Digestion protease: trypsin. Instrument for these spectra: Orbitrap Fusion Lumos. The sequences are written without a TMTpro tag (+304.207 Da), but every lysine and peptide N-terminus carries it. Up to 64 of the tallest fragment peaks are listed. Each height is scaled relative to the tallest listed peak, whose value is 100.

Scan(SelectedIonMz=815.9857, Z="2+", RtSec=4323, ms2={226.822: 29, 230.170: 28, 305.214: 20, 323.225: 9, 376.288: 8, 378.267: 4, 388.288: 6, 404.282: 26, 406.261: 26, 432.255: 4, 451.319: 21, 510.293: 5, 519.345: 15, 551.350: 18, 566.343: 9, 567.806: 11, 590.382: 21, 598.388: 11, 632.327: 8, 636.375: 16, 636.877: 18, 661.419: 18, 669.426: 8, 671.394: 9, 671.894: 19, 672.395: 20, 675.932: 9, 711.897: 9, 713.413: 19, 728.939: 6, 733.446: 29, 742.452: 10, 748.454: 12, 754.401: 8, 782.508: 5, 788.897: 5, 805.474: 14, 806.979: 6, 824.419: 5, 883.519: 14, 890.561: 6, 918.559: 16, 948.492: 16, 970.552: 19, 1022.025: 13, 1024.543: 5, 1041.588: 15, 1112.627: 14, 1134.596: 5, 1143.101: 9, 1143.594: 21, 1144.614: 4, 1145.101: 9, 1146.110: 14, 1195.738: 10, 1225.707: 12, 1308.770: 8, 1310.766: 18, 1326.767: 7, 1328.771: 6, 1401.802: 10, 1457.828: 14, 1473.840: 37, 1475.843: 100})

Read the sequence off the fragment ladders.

Given a precursor m/z of 815.9857 and a charge of 2+, the neutral mass equals 1629.957 Da.

From a start of water plus a proton (19.018), the y ions read from the C-terminal end:
y ion 713.413: +694.395 = a stretch that the mass alone does not identify
y ion 883.519: +170.106 = a gap that may be A + V, or G + L/I (this step gives no order)
y ion 970.552: +87.033 = S
y ion 1041.588: +71.036 = A
y ion 1112.627: +71.039 = A
y ion 1225.707: +113.080 = L/I
Interval from the last y ion to the full peptide (MH+): 405.26 = T with the terminal +304.21

b series, N-terminal residue first, counted from a proton (1.007):
b1 406.261: +405.254 = T with the terminal +304.21
b2 519.345: +113.084 = L/I
b3 590.382: +71.037 = A
b4 661.419: +71.037 = A
b5 748.454: +87.035 = S
b6 805.474: +57.020 = G
b7 918.559: +113.085 = L/I
The last b ion falls 694.39 short of MH+ minus water, which corresponds to a stretch that the mass alone does not identify

What the steps support is TLAASGL(694.395 Da); they leave the rest open. I and L are not distinguished.

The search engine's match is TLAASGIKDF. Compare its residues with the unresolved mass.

K[+304.2071]DF weighs 694.397, for the gap of 694.395.
Total: 1629.959 Da calculated, 1629.957 Da from the precursor.

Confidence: secure
Assigned peaks: intact tag (305.214) | a1 (378.267) | b1 (406.261) | b2 (519.345) | b3 (590.382) | b4 (661.419) | b8^2 (675.932) | y3 (713.413) | b9^2 (733.446) | b5 (748.454) | b6 (805.474) | p-H2O^2 (806.979) | y5 (883.519) | a7 (890.561) | b7 (918.559) | y6 (970.552) | y7 (1041.588) | y8 (1112.627) | y9 (1225.707)